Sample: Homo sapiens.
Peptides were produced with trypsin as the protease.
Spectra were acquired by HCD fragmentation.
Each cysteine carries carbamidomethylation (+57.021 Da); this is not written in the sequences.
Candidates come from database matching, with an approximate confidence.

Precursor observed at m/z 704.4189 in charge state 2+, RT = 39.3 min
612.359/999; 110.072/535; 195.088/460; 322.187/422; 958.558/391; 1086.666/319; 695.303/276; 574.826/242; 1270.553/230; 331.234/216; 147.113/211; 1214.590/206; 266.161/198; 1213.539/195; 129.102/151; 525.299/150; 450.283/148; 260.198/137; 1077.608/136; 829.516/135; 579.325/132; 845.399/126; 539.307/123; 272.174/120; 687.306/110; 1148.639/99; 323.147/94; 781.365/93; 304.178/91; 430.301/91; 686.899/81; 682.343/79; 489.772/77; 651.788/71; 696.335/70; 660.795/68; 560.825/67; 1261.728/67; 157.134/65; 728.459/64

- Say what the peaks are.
  612.359 y11++, 110.072 imm(H), 322.187 b3, 958.558 y9, 574.826 b11++, 331.234 y3, 147.113 y1, 266.161 int. HK, 129.102 y1-H2O, 450.283 b4, 260.198 y2, 1077.608 b10, 829.516 y8, 579.325 b5, 539.307 b10++, 1148.639 b11, 304.178 b3-H2O, 430.301 y4, 489.772 b9++, 1261.728 b12, 157.134 a2

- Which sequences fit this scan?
  AIHKETGQIVAIK
Confidence in the match: 99%

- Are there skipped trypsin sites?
  1: after K4.

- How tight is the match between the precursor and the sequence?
  Calculation gives m/z 704.4196, hence an error of -0.9 ppm.

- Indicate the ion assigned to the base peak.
  m/z 612.359: y11++, the last 11 residues (HKETGQIVAIK), charge 2+.

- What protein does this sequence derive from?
  Serine/threonine-protein kinase 4 (STK4, Q13043), residues 47 to 59.